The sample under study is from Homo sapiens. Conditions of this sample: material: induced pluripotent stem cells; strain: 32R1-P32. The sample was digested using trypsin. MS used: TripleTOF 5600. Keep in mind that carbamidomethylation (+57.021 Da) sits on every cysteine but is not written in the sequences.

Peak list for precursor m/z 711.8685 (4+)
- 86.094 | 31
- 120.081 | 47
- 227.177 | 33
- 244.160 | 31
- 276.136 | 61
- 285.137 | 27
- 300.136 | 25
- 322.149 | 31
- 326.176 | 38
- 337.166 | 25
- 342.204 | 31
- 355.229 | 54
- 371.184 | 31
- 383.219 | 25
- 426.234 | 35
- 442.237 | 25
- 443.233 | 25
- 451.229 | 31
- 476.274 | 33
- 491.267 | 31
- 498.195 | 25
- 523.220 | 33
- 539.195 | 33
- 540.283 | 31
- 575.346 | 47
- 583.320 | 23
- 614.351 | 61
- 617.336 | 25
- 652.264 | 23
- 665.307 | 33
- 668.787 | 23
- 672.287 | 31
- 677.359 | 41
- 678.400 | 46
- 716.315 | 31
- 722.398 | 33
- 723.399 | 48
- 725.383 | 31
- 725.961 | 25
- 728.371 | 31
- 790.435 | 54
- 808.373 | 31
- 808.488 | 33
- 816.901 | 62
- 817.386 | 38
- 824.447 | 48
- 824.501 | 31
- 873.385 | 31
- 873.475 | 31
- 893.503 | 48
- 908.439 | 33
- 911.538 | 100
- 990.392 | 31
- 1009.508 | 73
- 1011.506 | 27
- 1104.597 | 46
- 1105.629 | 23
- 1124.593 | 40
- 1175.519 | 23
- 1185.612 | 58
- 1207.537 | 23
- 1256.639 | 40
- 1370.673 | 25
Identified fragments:
y8 911.54
y14++ 816.90
y5 614.35
y10 1185.61
b3 355.23
y8-H2O 893.50
immonium F 120.08
y11 1256.64
internal PSLQ 426.23
b2 227.18
internal PSLQN 540.28
y14-NH3++ 808.37
immonium L/I 86.09
b7 824.50
y12 1370.67
Shortlist: {"LLQLQEVFQLFDNANCPSLQNKPK": "good, 90%"}
PTMs: only the fixed ones | Calculated mass: 2843.4640 Da | Precursor mass error: -6.7 ppm | Matched intensity: 30% | Species: Homo sapiens | Measured neutral mass: 2843.445 Da